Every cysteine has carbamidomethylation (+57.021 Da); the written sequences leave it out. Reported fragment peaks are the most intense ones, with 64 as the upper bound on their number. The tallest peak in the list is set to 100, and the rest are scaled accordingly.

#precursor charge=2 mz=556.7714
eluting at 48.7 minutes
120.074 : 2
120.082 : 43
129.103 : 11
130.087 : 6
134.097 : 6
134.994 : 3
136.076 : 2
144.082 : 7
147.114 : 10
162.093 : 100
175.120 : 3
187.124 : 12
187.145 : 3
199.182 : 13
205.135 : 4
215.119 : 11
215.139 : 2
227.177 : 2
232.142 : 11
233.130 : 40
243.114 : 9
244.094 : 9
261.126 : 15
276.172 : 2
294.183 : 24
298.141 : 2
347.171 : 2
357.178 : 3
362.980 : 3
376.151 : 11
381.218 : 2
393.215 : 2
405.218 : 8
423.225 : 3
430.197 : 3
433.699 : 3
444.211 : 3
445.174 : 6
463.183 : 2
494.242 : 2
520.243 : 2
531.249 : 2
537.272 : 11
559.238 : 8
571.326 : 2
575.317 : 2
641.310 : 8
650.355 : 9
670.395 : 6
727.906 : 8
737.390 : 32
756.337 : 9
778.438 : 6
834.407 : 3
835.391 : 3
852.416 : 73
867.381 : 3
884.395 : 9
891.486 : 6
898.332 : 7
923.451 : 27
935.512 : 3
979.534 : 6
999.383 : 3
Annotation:
147.114 → y1
294.183 → y2
423.225 → y3
537.272 → y4
650.355 → y5
737.390 → y6
852.416 → y7
923.451 → y8
261.126 → b2
376.151 → b3
463.183 → b4
129.103 → y1-H2O
130.087 → y1-NH3
276.172 → y2-H2O
405.218 → y3-H2O
520.243 → y4-NH3
834.407 → y7-H2O
835.391 → y7-NH3
243.114 → b2-H2O
445.174 → b4-H2O
162.093 → a1
233.130 → a2
244.094 → int NE
357.178 → int LNE
430.197 → int DSLN
444.211 → int SLNE
120.082 → immonium F
ID: [+42.0106]-FADSLNEFK 0.99
Chemical formula: C51H73N11O17 | Protein match: Rho GTPase-activating protein 26 (ARHGAP26, Q9UNA1) | Location: 60-68 | Measured neutral mass: 1111.528 Da | Residues the ladder does not order: none

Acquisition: The sample comes from Homo sapiens. Protein cleavage by trypsin. Fragmentation was done with HCD.